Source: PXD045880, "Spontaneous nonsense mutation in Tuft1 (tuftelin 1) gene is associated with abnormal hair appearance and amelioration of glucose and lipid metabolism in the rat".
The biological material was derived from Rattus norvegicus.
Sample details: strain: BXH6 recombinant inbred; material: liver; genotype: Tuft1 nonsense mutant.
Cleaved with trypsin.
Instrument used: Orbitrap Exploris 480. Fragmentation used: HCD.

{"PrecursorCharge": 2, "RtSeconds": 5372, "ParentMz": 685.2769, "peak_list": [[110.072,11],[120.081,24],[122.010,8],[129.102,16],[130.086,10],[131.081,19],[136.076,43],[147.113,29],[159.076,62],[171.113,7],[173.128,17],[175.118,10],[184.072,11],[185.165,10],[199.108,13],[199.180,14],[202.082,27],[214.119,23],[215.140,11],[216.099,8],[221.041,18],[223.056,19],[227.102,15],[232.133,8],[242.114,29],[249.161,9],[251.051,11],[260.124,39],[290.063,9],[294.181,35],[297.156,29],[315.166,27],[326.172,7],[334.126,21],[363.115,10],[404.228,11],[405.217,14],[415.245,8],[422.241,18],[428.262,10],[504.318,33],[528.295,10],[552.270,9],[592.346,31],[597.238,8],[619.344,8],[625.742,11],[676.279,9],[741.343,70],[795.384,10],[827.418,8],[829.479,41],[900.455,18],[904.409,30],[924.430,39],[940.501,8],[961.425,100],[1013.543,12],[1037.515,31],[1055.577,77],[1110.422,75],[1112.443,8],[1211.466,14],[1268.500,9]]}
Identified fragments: 120.081 -> Imm-F, 129.102 -> y(1)-H2O, 130.086 -> y(1)-NH3, 131.081 -> a(2), 136.076 -> Imm-Y, 147.113 -> y(1), 159.076 -> b(2), 171.113 -> internal GL, 223.056 -> internal TC(+45.99)-CO, 232.133 -> a(3), 242.114 -> b(3)-H2O, 251.051 -> internal TC(+45.99), 260.124 -> b(3), 294.181 -> y(2), 404.228 -> y(3)-H2O, 405.217 -> y(3)-NH3, 422.241 -> y(3), 592.346 -> y(5), 597.238 -> y(10)-H2O++, 625.742 -> y(11)-H2O++, 741.343 -> y(6), 904.409 -> y(7), 961.425 -> y(8), 1110.422 -> y(9), 1211.466 -> y(10), 1268.500 -> y(11)
Best hit: TGTC(+45.99)GYC(+45.99)GLQFK
Confidence in the match: 0.99
Mods: methylthio (MMTS) blocking on C4 and methylthio (MMTS) blocking on C7; Chemical formula: C57H88N14O17S4; Precursor mass error: +4.2 ppm; Intensity explained: 54%; Bond coverage: 10 of 11; Measured neutral mass: 1368.539 Da; Stretches of unproven order: G8-L9